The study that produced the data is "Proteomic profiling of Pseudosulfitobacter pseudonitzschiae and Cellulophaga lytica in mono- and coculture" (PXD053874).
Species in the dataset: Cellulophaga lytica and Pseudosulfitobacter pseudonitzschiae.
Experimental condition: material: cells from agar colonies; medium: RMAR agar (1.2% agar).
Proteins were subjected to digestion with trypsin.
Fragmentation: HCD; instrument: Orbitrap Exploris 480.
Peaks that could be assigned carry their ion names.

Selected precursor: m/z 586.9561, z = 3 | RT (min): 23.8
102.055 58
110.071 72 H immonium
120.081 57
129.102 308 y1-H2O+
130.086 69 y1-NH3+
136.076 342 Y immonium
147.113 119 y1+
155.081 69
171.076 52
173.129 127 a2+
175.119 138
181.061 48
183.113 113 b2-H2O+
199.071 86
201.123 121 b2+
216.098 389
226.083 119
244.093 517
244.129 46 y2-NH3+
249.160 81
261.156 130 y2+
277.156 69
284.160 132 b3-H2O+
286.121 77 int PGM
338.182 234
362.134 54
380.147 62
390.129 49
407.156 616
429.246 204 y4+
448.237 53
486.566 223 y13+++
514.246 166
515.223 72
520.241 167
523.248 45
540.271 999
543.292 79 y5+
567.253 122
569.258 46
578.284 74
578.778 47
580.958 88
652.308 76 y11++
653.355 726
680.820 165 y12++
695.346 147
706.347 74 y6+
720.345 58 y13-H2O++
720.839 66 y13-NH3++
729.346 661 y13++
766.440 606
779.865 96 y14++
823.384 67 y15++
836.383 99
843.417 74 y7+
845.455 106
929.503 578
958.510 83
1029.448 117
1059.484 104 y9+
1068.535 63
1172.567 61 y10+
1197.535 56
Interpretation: ISTPGMLTDHYNPANK
Est. probability: 99%
Modifications: none
Precursor mass error: +3.3 ppm
Cleavages seen: 13 of 15
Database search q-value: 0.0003
Protein: Peptidase membrane zinc metallopeptidase (Celly_0907, F0RDJ1)
Protein positions: 59-74
Precursor neutral mass: 1757.846 Da
Peptide ends: one end was not made by the enzyme